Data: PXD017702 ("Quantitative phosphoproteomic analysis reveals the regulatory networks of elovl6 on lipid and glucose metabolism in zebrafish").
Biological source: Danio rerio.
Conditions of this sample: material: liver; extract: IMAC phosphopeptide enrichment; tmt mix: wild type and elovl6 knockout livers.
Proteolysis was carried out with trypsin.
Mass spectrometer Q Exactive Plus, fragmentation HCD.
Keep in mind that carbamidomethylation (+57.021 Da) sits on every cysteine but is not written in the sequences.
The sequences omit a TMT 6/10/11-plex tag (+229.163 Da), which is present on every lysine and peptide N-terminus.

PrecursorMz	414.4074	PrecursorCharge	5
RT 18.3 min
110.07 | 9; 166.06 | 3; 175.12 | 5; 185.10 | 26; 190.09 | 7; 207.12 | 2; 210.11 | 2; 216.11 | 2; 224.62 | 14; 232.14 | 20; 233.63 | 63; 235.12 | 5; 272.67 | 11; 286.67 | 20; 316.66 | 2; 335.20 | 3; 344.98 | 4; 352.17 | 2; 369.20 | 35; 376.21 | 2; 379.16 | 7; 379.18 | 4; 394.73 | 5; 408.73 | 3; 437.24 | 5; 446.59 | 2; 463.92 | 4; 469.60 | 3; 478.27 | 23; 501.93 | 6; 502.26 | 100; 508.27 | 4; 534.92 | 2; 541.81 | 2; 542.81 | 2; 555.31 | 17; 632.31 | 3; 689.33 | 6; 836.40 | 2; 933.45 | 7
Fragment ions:
175.12 → y1
232.14 → y2
369.20 → y3
185.10 → y3++
233.63 → y4++
286.67 → b3++
335.20 → b4++
408.73 → b5++
437.24 → b6++
376.21 → b8+++
534.92 → b12+++
352.17 → y3-NH3
555.31 → b3-NH3
207.12 → int(PH-CO)
235.12 → int(PH)
110.07 → imm(H)
Candidates, best first:
#1 RGEPFGPRPPS[+79.9663]DPHGR [0.99]
Modifications: phosphorylation on S11
Molecular formula: C84[13C]4H136N28[15N]O27P
Cleavages seen: 9 of 15
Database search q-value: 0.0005
From protein: Transport and Golgi organization protein 1 homolog (mia3, F1R5N2)
Location: 1648-1663
Taxon: Danio rerio
Order taken from the database: R1-E3, P7-R8, P9-D12